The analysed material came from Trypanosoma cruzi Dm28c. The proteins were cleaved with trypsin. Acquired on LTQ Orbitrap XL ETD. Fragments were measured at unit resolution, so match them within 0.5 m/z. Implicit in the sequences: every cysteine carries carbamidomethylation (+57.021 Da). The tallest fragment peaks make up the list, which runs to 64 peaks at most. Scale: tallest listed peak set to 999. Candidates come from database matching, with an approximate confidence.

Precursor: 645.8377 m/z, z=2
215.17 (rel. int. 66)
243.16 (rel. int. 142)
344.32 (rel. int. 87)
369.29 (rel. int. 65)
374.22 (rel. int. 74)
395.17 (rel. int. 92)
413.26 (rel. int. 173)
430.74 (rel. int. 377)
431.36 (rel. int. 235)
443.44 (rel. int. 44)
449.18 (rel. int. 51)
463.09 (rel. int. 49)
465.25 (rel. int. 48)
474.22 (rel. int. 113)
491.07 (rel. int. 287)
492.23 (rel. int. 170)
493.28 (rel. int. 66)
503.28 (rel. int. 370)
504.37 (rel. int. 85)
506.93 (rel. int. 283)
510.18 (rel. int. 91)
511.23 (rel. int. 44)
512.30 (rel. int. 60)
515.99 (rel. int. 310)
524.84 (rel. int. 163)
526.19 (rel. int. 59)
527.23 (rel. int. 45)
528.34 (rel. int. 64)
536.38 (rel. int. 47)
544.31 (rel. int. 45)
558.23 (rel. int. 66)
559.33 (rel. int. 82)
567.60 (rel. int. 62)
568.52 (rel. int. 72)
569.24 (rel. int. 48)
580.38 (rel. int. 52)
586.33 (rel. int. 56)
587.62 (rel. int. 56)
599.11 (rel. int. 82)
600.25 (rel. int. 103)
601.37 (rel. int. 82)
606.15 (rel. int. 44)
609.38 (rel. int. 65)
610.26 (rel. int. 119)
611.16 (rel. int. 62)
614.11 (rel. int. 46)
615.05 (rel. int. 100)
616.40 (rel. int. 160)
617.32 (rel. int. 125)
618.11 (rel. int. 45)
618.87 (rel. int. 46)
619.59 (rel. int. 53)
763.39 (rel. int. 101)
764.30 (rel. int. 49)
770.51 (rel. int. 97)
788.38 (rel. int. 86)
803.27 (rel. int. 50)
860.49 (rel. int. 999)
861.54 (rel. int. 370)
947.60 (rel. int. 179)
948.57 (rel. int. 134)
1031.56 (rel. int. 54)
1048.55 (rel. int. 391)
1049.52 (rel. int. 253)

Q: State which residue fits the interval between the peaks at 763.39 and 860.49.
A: Taking the difference yields 97.10, in agreement with proline (P), residue mass 97.05.

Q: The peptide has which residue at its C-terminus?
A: R, arginine.

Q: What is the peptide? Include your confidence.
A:
1) LETSPFIEQAR (prob. 0.99)

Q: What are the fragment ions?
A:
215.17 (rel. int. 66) a2+
243.16 (rel. int. 142) b2+
344.32 (rel. int. 87) b3+
369.29 (rel. int. 65) none
374.22 (rel. int. 74) y3+
395.17 (rel. int. 92) none
413.26 (rel. int. 173) b4-H2O+
430.74 (rel. int. 377) y7++
431.36 (rel. int. 235) b4+
443.44 (rel. int. 44) none
449.18 (rel. int. 51) none
463.09 (rel. int. 49) none
465.25 (rel. int. 48) none
474.22 (rel. int. 113) y8++
491.07 (rel. int. 287) none
492.23 (rel. int. 170) none
493.28 (rel. int. 66) none
503.28 (rel. int. 370) y4+
504.37 (rel. int. 85) y4+ isotope
506.93 (rel. int. 283) none
510.18 (rel. int. 91) b5-H2O+
511.23 (rel. int. 44) none
512.30 (rel. int. 60) none
515.99 (rel. int. 310) y9-H2O++
524.84 (rel. int. 163) y9++
526.19 (rel. int. 59) none
527.23 (rel. int. 45) none
528.34 (rel. int. 64) b5+
536.38 (rel. int. 47) none
544.31 (rel. int. 45) none
558.23 (rel. int. 66) none
559.33 (rel. int. 82) none
567.60 (rel. int. 62) none
568.52 (rel. int. 72) none
569.24 (rel. int. 48) none
580.38 (rel. int. 52) none
586.33 (rel. int. 56) none
587.62 (rel. int. 56) none
599.11 (rel. int. 82) none
600.25 (rel. int. 103) none
601.37 (rel. int. 82) none
606.15 (rel. int. 44) none
609.38 (rel. int. 65) none
610.26 (rel. int. 119) none
611.16 (rel. int. 62) none
614.11 (rel. int. 46) none
615.05 (rel. int. 100) none
616.40 (rel. int. 160) y5+
617.32 (rel. int. 125) none
618.11 (rel. int. 45) none
618.87 (rel. int. 46) none
619.59 (rel. int. 53) none
763.39 (rel. int. 101) y6+
764.30 (rel. int. 49) y6+ isotope
770.51 (rel. int. 97) b7-H2O+
788.38 (rel. int. 86) b7+
803.27 (rel. int. 50) none
860.49 (rel. int. 999) y7+
861.54 (rel. int. 370) y7+ isotope
947.60 (rel. int. 179) y8+
948.57 (rel. int. 134) y8+ isotope
1031.56 (rel. int. 54) y9-NH3+
1048.55 (rel. int. 391) y9+
1049.52 (rel. int. 253) y9+ isotope